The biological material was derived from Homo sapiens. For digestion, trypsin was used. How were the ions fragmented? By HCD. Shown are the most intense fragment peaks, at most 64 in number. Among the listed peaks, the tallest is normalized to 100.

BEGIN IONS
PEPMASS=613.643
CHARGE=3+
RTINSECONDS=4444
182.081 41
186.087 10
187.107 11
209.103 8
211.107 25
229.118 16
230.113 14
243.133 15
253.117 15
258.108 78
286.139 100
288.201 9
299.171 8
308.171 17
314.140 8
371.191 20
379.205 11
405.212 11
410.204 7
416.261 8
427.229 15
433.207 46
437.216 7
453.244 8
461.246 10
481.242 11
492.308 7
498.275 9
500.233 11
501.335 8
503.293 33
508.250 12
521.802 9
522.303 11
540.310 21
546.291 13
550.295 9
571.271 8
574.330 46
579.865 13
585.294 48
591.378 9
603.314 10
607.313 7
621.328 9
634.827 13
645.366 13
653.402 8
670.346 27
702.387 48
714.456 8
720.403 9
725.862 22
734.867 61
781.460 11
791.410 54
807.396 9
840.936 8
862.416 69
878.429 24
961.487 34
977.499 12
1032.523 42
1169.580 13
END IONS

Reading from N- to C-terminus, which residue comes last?
Residue: arginine (R).

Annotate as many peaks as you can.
{"y2 +LR": 288.20, "y3 +Q": 416.26, "y4 +S": 503.29, "y5 +A": 574.33, "y6 +A": 645.37, "y7 +G": 702.39, "y8 +C(cam)": 862.42, "y9 +V": 961.49, "y9 2+": 481.24, "y10 +A": 1032.52, "y11 +H": 1169.58, "y11 2+": 585.29, "y12 2+ +V": 634.83, "y14 2+ +EA": 734.87, "y15 2+ +L": 791.41, "y16 2+ +V": 840.94, "b2 +(carb)-DV": 258.11, "b3 +L": 371.19, "b4 +E": 500.23, "b5 +A": 571.27, "b7 +VH": 807.40, "b8 +A": 878.43, "b9 +V": 977.50, "y10-NH3 2+": 508.25, "y14-H2O 2+": 725.86, "a2": 230.11, "int(HA)": 209.10, "int(LE)": 243.13, "int(AVH)": 308.17, "int(AVHA)": 379.21, "int(EAVH)": 437.22}

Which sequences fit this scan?
(carb)-DVLEAVHAVC(cam)GAASQLR
How sure: almost certain, 99%

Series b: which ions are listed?
b2, b3, b4, b5, b7, b8 and b9.

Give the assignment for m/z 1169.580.
m/z 1169.580 is due to y11, that is, the last 11 residues (HAVCGAASQLR), charge 1+.